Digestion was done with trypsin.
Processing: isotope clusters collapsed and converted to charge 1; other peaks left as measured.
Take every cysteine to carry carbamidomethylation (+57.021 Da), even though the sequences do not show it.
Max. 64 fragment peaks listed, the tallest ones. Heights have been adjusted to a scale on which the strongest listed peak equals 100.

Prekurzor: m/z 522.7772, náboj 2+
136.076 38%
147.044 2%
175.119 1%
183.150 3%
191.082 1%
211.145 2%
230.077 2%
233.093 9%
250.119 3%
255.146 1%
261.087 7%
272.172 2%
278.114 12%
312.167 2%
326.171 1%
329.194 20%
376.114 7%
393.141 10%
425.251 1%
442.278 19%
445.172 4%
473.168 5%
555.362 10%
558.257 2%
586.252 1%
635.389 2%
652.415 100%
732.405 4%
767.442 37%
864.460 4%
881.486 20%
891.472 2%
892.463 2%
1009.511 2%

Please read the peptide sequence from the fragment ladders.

A precursor at m/z 522.7772 with charge 2+ means a neutral mass of 1043.540 Da.

With water plus a proton (19.018) as the starting point, the y ladder from the C-terminus reads:
y1 175.119: +156.101 = R
y2 272.172: +97.053 = P
y3 329.194: +57.022 = G
y4 442.278: +113.084 = L/I
y5 555.362: +113.084 = L/I
y6 652.415: +97.053 = P
y7 767.442: +115.027 = D
y8 881.486: +114.044 = N
Gap between the last y ion and the whole peptide (MH+): 163.06 = Y

For the b series, read from the N-terminus and start from a proton (1.007):
b2 278.114: +277.107 = a gap that fits N + Y (order open)
b3 393.141: +115.027 = D

The matching sequence is YNDPILGPR, which has a calculated mass of 1043.540 Da. The mass differences alone cannot distinguish L from I.

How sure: 0.99
Peak identities:
ion	m/z
imm. Y	136.08
y_1	175.12
int(PI-CO)	183.15
int(PI)	211.15
int(ND)	230.08
a_2	250.12
y_2-NH3	255.15
b_2-NH3	261.09
y_2	272.17
b_2	278.11
y_3-NH3	312.17
int(DPI)	326.17
y_3	329.19
b_3-NH3	376.11
b_3	393.14
y_4-NH3	425.25
y_4	442.28
b_4-NH3	473.17
y_5	555.36
b_5-NH3	586.25
y_6-NH3	635.39
y_6	652.42
y_7	767.44
y_8-NH3	864.46
y_8	881.49